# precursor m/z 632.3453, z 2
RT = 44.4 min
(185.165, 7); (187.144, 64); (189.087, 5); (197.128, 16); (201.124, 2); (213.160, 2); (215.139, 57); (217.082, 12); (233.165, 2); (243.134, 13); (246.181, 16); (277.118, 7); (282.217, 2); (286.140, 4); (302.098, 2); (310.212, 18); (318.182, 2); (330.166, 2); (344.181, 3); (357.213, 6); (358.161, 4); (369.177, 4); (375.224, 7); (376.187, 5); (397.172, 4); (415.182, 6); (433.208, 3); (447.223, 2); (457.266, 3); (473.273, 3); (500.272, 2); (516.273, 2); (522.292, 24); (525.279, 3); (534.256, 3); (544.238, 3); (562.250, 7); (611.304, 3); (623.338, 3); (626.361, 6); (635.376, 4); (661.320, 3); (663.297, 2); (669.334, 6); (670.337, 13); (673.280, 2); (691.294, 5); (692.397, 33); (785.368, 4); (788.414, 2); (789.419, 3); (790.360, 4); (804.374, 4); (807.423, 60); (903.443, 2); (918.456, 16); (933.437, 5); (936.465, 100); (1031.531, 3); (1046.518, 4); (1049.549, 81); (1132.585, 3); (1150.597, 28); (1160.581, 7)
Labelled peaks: 246.181 -> y2+, 375.224 -> y3+, 522.292 -> y4+, 635.376 -> y5+, 692.397 -> y6+, 807.423 -> y7+, 936.465 -> y8+, 1049.549 -> y9+, 525.279 -> y9++, 1150.597 -> y10+, 215.139 -> b2+, 457.266 -> b4+, 357.213 -> y3-H2O+, 789.419 -> y7-H2O+, 918.456 -> y8-H2O+, 1031.531 -> y9-H2O+, 516.273 -> y9-H2O++, 1132.585 -> y10-H2O+, 197.128 -> b2-H2O+, 310.212 -> b3-H2O+, 611.304 -> b6-H2O+, 187.144 -> a2+, 623.338 -> p-H2O++, 243.134 -> int IE, 277.118 -> int FE, 286.140 -> int DGI, 302.098 -> int EDG, 318.182 -> int GIF, 344.181 -> int TIE, 358.161 -> int IED, 376.187 -> int FEV, 415.182 -> int IEDG, 433.208 -> int DGIF, 447.223 -> int GIFE
Plausible peptides:
* LTIEDGIFEVK (0.99)
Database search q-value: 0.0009; Protein: Heat shock protein 70-like protein (CTHT_0007430, G0RYP6); Species: Chaetomium thermophilum; Order not fixed by the main ion series: V10-K11

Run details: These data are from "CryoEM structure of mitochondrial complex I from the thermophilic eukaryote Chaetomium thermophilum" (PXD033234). Species of origin: Thermochaetoides thermophila. Sample conditions: material: purified mitochondrial complex I. Cleavage enzyme: trypsin. MS instrument: Orbitrap Fusion Lumos | fragmentation: HCD.